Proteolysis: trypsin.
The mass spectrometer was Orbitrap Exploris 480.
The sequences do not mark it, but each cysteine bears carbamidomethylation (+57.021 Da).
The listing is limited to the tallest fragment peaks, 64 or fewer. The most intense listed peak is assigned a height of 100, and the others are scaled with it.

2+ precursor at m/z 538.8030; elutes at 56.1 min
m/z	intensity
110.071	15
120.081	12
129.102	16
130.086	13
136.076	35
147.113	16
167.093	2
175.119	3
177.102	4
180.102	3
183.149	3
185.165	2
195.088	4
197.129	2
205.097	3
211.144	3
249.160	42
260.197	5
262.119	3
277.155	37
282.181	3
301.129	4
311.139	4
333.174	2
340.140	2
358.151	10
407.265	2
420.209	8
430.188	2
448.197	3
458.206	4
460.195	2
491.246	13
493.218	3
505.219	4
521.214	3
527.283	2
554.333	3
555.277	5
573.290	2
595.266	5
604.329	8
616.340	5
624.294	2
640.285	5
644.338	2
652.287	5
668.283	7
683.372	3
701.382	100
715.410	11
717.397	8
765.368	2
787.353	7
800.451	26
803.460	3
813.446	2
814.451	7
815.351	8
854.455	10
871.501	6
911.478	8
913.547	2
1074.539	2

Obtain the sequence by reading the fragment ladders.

The precursor's neutral mass is 1075.591 Da, given m/z 538.8030 and charge 2+.

In the y series, reading runs from the C-terminus and begins at water plus a proton (19.018):
y1 147.113: +128.095 = K
y? 333.174: +186.061 = a gap that may be W, or A + D, or E + G (this step gives no order)
y? 420.209: +87.035 = S
y? 491.246: +71.037 = A
y? 604.329: +113.083 = L/I
y? 701.382: +97.053 = P
y? 800.451: +99.069 = V
Subtract the last y ion from the whole peptide (MH+): 276.15 = a gap that may be L/I + Y (this step gives no order)

These steps get as far as <276.15>VPLAS<186.061>K, leaving the gaps open. L = Leu or Ile.

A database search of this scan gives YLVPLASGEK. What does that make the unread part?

The gap of 276.15 is YL, calculated 276.147.
The gap of 186.061 is GE, calculated 186.064.
Total: 1075.591 Da calculated, 1075.591 Da from the precursor.

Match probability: 0.99
Peak labels: 701.382 [y7], 249.160 [a2], 277.155 [b2], 136.076 [Imm-Y], 800.451 [y8], 129.102 [y1-H2O], 147.113 [y1], 491.246 [y5], 130.086 [y1-NH3], 420.209 [y4], 604.329 [y6], 555.277 [PLASGE internal], 183.149 [PL-CO internal], 683.372 [y7-H2O], 282.181 [PLA internal], 211.144 [PL internal], 333.174 [y3], 197.129 [VP internal]
Looks chimeric with: YGHYFFIK, charge 2, m/z 537.77; its peaks: 260.197 [y2], 358.151 [b3], 407.265 [y3], 521.214 [b4], 554.333 [y4], 668.283 [b5], 717.397 [y5], 815.351 [b6], 854.455 [y6], 911.478 [y7]